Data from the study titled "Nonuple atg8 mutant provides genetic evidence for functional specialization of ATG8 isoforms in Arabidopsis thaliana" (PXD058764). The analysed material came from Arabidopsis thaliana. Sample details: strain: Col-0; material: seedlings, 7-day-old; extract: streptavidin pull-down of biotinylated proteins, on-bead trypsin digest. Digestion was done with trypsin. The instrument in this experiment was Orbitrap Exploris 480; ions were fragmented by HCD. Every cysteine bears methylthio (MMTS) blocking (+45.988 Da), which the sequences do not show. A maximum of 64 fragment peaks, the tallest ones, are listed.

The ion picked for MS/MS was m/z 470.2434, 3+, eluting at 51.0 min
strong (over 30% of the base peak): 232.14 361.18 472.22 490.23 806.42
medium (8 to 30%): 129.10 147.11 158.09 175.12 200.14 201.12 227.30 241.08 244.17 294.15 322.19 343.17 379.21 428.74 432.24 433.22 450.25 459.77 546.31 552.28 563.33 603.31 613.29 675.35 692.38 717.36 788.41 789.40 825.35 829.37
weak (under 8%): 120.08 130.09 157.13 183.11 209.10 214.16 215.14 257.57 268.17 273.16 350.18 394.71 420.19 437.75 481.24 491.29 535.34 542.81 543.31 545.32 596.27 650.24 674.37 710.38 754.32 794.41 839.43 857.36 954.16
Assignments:
158.09,y1-17
175.12,y1
209.10,internal HA
214.16,a2
232.14,y2
273.16,b5-18^2
322.19,internal IHA
343.17,y3-18
361.18,y3
379.21,b3
394.71,b7-18^2
432.24,b4-18
433.22,b4-17
450.25,b4
472.22,y4-18
490.23,y4
535.34,a5
545.32,b5-18
546.31,b5-17
563.33,b5
603.31,y5
674.37,b6-18
675.35,b6-17
692.38,b6
717.36,y6
788.41,b7-18
789.40,b7-17
806.42,b7
829.37,y7-17
First choice: QIHALENIEEGR 99%
Mods: none
Calculated mass: 1407.7106 Da
Precursor mass error: -1.6 ppm
Matched intensity: 66%
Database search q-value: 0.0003
Observed mass: 1407.708 Da